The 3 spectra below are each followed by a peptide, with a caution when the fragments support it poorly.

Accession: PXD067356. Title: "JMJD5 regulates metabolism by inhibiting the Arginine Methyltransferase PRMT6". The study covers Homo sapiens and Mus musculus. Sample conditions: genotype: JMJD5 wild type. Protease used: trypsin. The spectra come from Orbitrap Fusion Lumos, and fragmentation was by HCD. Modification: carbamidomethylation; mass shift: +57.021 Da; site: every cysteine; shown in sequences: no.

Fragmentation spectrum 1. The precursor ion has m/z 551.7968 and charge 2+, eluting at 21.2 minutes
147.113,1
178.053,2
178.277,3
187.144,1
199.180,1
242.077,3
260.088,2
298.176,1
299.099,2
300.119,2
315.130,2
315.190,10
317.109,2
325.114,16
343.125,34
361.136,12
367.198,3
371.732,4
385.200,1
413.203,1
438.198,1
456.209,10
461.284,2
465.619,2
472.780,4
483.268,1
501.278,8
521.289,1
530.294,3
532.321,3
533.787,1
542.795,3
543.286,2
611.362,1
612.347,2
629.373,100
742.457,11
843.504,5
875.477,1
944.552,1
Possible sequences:
1. (carb)-DTTLPASARK	0.85
PTMs: carbamylation on the N-terminus; Monoisotopic mass: 1101.5778 Da; Precursor mass error: +1.1 ppm; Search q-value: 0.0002
Assigned peaks: 147.113 [y1], 242.077 [b2-H2O], 260.088 [b2], 315.190 [y6++], 343.125 [b3-H2O], 361.136 [b3], 371.732 [y7++], 456.209 [b4-H2O], 461.284 [y4], 472.780 [y9++], 483.268 [internal PASAR], 532.321 [y5], 542.795 [precursor-H2O++], 543.286 [precursor-NH3++], 611.362 [y6-H2O], 612.347 [y6-NH3], 629.373 [y6], 742.457 [y7], 843.504 [y8], 944.552 [y9]

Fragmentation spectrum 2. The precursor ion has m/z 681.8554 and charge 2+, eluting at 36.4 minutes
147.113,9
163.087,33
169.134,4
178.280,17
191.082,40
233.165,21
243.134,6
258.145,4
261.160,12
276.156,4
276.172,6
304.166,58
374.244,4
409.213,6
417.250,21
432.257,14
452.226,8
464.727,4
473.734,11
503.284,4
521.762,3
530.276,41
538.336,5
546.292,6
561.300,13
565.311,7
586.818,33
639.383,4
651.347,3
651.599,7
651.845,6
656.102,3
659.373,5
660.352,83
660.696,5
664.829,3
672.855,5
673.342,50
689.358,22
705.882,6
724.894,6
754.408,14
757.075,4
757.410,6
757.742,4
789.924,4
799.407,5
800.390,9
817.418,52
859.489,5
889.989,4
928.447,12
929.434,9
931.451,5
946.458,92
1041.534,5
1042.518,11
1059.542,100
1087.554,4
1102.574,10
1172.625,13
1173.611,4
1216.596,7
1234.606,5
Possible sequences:
1. (carb)-FILEQQEREK	0.85
PTMs: carbamylation on the N-terminus; Monoisotopic mass: 1361.6939 Da; Precursor mass error: +1.7 ppm; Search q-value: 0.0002
Assigned peaks: 147.113 [y1], 163.087 [a1], 191.082 [b1], 243.134 [internal LE], 258.145 [y2-H2O], 276.156 [y2], 276.172 [a2], 304.166 [b2], 409.213 [y6++], 417.250 [b3], 432.257 [y3], 464.727 [y7-H2O++], 473.734 [y7++], 521.762 [y8-NH3++], 530.276 [y8++], 546.292 [b4], 561.300 [y4], 586.818 [y9++], 672.855 [precursor-H2O++], 673.342 [precursor-NH3++], 689.358 [y5], 799.407 [y6-H2O], 800.390 [y6-NH3], 817.418 [y6], 928.447 [y7-H2O], 929.434 [y7-NH3], 931.451 [b7], 946.458 [y7], 1041.534 [y8-H2O], 1042.518 [y8-NH3], 1059.542 [y8], 1087.554 [b8], 1172.625 [y9], 1216.596 [b9]

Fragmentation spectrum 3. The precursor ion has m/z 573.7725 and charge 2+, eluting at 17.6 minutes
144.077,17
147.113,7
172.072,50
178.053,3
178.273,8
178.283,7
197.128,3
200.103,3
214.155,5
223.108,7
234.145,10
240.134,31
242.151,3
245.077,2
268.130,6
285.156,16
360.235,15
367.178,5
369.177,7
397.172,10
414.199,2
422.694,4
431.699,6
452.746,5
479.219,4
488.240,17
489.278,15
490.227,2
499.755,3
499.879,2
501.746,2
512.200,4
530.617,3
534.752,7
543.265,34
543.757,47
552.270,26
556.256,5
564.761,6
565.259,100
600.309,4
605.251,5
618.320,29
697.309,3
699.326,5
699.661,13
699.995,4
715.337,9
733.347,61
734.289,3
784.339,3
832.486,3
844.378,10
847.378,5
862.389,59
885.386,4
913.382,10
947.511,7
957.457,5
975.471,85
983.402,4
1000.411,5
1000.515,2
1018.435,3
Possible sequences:
1. (carb)-QLEDEEGRK	0.70
Assigned peaks: 144.077 [a1], 147.113 [y1], 172.072 [b1], 245.077 [internal ED], 268.130 [b2-NH3], 285.156 [b2], 360.235 [y3], 367.178 [y6++], 397.172 [b3-NH3], 414.199 [b3], 422.694 [y7-H2O++], 431.699 [y7++], 488.240 [y8++], 489.278 [y4], 512.200 [b4-NH3], 565.259 [precursor-NH3++], 600.309 [y5-H2O], 618.320 [y5], 715.337 [y6-H2O], 733.347 [y6], 844.378 [y7-H2O], 862.389 [y7], 957.457 [y8-H2O], 975.471 [y8], 983.402 [b8-NH3]